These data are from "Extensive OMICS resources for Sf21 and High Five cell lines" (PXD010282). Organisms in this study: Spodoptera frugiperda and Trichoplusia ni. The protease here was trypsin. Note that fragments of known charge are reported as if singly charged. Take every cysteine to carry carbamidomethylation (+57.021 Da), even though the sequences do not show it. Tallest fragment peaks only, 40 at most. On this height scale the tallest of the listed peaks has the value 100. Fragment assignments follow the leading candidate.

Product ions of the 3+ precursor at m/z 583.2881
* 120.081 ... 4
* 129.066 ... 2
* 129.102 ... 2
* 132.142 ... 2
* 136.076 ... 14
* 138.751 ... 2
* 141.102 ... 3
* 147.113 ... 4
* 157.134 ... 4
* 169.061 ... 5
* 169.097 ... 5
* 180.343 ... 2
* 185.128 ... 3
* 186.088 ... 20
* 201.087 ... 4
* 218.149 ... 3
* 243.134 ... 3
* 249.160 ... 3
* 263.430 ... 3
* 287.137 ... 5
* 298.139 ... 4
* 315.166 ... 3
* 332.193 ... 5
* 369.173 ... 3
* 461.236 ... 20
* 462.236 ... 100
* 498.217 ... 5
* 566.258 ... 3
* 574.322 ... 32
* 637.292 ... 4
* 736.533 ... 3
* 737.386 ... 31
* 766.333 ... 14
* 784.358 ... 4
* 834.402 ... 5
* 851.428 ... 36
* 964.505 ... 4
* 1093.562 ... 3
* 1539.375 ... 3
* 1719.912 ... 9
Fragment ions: y1 (147.113) | y2 (218.149) | y3 (332.193) | y4 (461.236) | y5 (574.322) | y6 (737.386) | y7 (851.428) | y8 (964.505) | y9 (1093.562) | b2 (186.088) | b3 (287.137) | b8 (784.358) | y1-H2O (129.102) | y3-NH3 (315.166) | y7-NH3 (834.402) | b2-NH3 (169.061) | b6-H2O (566.258) | b7-H2O (637.292) | b8-H2O (766.333) | int. PA-CO (141.102) | int. PA (169.097) | int. AE (201.087) | int. EL (243.134) | int. PAE (298.139) | int. PAEAE (498.217) | Imm-Y (136.076)
ID: GQTPAEAELNYLENAK
Reliability: 0.99
Modified residues: none | Formula: C75H118N20O28 | Theoretical neutral mass: 1746.8424 Da | Mass error: +0.0 ppm | Intensity explained: 63% | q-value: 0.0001